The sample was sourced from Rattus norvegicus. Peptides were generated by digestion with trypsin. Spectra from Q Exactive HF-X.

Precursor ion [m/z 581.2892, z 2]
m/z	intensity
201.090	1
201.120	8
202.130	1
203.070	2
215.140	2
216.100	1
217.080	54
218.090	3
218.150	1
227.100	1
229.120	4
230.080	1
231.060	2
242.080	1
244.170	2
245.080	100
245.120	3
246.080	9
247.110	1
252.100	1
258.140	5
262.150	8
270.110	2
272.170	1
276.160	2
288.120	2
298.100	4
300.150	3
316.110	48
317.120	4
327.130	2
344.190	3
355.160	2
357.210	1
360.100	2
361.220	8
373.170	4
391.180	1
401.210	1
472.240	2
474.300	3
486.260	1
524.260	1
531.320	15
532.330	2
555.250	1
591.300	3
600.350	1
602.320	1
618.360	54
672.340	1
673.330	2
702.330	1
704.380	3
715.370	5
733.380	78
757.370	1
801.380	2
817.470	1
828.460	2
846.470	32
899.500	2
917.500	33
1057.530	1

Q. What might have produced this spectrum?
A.
#1 DEALDSGLVSR [confident]

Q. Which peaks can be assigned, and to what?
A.
a2 217.080
b2 245.080
y2-17 245.120
y2 262.150
a3 288.120
b3-18 298.100
b3 316.110
y3-17 344.190
SGLV internal 357.210
y3 361.220
LDSG internal 373.170
y4 474.300
y5 531.320
y6-18 600.350
y6 618.360
y7-18 715.370
y7 733.380
y8-18 828.460
y8 846.470
y9-18 899.500
y9 917.500

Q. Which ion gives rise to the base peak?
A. It is b2 at m/z 245.080: the first 2 residues (DE), charge 1+.

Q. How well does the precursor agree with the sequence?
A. Compared with the calculated m/z (581.2909), the error amounts to -3.0 ppm.

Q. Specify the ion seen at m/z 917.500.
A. The peak at m/z 917.500 comes from y9, that is, the last 9 residues (ALDSGLVSR), charge 1+.

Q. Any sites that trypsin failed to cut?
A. Zero.